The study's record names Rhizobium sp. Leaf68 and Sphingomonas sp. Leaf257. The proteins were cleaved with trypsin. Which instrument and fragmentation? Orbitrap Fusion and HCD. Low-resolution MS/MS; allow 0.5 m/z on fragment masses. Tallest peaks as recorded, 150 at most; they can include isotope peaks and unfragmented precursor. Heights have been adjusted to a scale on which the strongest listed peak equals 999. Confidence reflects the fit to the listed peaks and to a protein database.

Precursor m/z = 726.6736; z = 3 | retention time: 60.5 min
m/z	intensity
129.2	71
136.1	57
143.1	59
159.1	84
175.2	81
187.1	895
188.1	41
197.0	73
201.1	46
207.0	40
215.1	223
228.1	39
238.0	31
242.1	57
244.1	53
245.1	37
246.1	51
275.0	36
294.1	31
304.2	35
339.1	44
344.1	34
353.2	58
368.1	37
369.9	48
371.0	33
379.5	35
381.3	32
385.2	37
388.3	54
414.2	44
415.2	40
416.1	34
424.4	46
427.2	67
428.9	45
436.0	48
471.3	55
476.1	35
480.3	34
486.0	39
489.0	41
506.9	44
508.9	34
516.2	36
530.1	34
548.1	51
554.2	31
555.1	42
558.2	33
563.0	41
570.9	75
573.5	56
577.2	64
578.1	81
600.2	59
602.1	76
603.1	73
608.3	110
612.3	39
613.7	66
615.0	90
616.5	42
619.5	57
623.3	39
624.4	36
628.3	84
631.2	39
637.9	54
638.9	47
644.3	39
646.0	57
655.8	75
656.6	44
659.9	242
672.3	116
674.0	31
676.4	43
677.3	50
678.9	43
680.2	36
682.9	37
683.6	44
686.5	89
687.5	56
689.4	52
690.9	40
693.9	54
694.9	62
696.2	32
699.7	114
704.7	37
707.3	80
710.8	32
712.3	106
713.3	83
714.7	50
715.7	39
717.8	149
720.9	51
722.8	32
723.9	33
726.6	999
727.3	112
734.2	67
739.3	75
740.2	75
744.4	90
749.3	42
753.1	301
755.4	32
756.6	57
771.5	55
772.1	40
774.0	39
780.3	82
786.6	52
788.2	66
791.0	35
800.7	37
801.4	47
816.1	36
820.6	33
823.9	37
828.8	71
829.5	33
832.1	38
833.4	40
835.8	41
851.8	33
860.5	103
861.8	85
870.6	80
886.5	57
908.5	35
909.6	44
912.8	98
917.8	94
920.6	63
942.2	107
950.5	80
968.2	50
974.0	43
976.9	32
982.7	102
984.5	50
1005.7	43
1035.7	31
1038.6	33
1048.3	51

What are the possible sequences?
TLEDGSAWNGYNVVHM[Oxidation]AAAR
ID confidence: 99%
Competing matches: none

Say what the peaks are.
175.2 y1 +R | 246.1 y2 +A | 388.3 y4 +AA | 672.3 y6 +HM[Oxidation] | 870.6 y8 +VV | 984.5 y9 +N | 659.9 y12^2+ +NGY | 753.1 y13^2+ +W | 917.8 y17^2+ | 982.7 y18^2+ +E | 215.1 b2 +TL | 344.1 b3 +E | 197.0 b2-H2O | 187.1 a2 | 860.5 b8 or y16^2+ | 136.1 immonium Y | 159.1 immonium W

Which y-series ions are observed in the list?
y1, y2, y4, y6, y8, y9, y12, y13, y17 and y18.

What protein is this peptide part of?
NADH-quinone oxidoreductase (NS258_06750, A0A147J9Z1, Sphingomonas sanguinis), residues 461 to 480; number of other genes with the same peptide: 3.

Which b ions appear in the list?
b2 and b3.

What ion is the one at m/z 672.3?
For m/z 672.3, the assignment is y6: the last 6 residues (HMAAAR), charge 1+.